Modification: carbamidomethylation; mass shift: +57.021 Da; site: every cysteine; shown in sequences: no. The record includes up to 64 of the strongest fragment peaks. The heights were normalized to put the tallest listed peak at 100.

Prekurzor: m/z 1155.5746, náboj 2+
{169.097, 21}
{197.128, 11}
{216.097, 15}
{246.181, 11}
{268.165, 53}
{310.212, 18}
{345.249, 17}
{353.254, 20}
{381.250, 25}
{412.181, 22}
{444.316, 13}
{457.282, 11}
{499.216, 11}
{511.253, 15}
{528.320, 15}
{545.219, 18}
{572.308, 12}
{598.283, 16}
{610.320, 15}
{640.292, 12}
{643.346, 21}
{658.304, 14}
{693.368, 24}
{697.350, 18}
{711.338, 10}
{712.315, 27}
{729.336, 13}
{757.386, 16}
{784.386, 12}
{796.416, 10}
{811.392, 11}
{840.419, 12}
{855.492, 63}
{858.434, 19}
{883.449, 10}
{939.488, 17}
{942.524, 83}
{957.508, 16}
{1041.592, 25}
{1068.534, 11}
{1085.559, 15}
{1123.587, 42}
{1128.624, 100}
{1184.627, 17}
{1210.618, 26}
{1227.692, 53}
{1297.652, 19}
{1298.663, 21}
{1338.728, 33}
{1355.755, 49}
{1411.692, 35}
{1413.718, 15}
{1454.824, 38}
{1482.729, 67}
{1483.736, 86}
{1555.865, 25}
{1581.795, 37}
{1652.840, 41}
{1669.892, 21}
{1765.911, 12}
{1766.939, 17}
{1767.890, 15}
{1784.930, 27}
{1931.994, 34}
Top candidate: NTEEALAVANSSPYGLGGGVFTR - fairly high, 90%
PTMs: none
Molecular formula: C100H156N28O35
Calculated mass: 2309.1288 Da
Mass error: +2.5 ppm
Cleavages seen: 10 of 22
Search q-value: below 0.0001
Observed mass: 2309.135 Da
Peak labels: 693.368 [y7]; 1123.587 [y11]; 1210.618 [y12]; 1297.652 [y13]; 1411.692 [y14]; 1482.729 [y15]; 1581.795 [y16]; 1652.840 [y17]; 1765.911 [y18]; 216.097 [b2]; 545.219 [b5]; 658.304 [b6]; 729.336 [b7]; 697.350 [y14-H2O++]; 640.292 [b6-H2O]; 712.315 [b7-NH3]; 1298.663 [y13 iso1]; 1483.736 [y15 iso1]

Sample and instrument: Recorded for this sample: organism: Bdellovibrio bacteriovorus; material: cells; extract: whole cell extract; method: Q Exactive, HCD, 120 min gradient. Digest: trypsin. Fragmentation mode: HCD.